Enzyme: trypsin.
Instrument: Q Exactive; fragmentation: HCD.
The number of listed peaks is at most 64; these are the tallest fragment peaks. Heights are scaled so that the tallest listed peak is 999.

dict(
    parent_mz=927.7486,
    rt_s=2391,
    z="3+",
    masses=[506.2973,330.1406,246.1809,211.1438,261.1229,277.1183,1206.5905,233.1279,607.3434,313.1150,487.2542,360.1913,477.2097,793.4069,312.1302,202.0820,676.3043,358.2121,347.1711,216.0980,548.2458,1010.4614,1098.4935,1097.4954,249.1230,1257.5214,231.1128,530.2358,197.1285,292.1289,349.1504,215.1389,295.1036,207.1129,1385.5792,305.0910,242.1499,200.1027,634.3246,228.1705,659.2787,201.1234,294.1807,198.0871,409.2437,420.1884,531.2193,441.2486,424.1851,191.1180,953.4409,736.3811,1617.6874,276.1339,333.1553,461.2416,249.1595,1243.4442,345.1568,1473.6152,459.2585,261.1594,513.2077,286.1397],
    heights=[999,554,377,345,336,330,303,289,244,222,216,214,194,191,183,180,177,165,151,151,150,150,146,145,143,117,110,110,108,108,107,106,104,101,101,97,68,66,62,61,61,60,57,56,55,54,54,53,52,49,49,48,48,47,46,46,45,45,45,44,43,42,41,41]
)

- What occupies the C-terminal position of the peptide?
  Lysine [K].

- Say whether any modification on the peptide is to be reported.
  Yes. The peptide carries the following: carbamidomethylation on C15 and carbamidomethylation on C18.

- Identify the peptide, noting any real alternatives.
  NSQFAQPLFEFSGAC(cam)SGC(cam)GETPYVK
ID confidence: 0.99
Next best: -

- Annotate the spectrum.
  506.2973 y4, 330.1406 b3, 246.1809 y2, 211.1438 int PL, 261.1229 int PY, 277.1183 int FE, 233.1279 int PY-CO, 607.3434 y5, 313.1150 b3-NH3, 487.2542 int PLFE, 360.1913 int PYV, 477.2097 b4, 793.4069 y7, 312.1302 b3-H2O, 202.0820 b2, 676.3043 b6, 358.2121 int PLF, 347.1711 int QFA, 216.0980 int SQ, 548.2458 b5, 1010.4614 y9, 1098.4935 y10 isotope, 1097.4954 y10, 249.1230 int FE-CO, 1257.5214 y11, 530.2358 b5-H2O, 292.1289 int FSG, 1385.5792 y13, 305.0910 int C(cam)SG, 200.1027 int AQ, 634.3246 int PLFEF, 228.1705 y2-H2O, 659.2787 b6-NH3, 198.0871 int SQ-H2O, 409.2437 y3, 531.2193 b5-NH3, 424.1851 int FEF, 953.4409 y8, 736.3811 y6, 276.1339 int QF, 461.2416 int TPYV, 261.1594 int LF

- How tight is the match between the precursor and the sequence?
  From the calculated m/z, 927.7476, an error of +1.0 ppm follows.

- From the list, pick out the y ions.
  y2, y3, y4, y5, y6, y7, y8, y9, y10, y11 and y13.

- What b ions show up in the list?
  b2, b3, b4, b5 and b6.

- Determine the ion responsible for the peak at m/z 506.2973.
  Assignment for m/z 506.2973: y4, i.e. the last 4 residues (PYVK), charge 1+.